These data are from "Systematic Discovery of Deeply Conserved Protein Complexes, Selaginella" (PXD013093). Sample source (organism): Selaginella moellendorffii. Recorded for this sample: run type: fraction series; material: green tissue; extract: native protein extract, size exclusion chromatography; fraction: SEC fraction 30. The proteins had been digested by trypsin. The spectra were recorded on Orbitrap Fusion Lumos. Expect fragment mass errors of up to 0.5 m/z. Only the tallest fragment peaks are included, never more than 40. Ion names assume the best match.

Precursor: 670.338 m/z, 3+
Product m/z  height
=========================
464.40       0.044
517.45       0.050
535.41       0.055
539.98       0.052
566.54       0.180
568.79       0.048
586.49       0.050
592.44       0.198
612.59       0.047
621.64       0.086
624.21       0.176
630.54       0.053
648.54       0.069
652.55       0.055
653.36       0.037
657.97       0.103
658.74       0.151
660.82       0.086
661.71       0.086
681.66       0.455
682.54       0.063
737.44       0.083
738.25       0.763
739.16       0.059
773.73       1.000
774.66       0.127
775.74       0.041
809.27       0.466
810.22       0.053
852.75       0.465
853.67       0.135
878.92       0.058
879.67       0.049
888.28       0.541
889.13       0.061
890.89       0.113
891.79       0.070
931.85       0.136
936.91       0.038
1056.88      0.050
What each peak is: 464.40 = b_5, 535.41 = b_6, 566.54 = y_10 2+, 592.44 = y_17 3+, 621.64 = y_18 3+, 624.21 = y_11 2+, 658.74 = b_13 2+, 681.66 = y_12 2+, 738.25 = y_13 2+, 773.73 = y_14 2+, 809.27 = y_15 2+, 852.75 = y_16 2+, 888.28 = y_17 2+, 931.85 = y_18 2+
Putative peptide: FSASAAIN(+0.98)DGGWHHIVAVR (prob. 70%)
Neutral mass: 2007.992 Da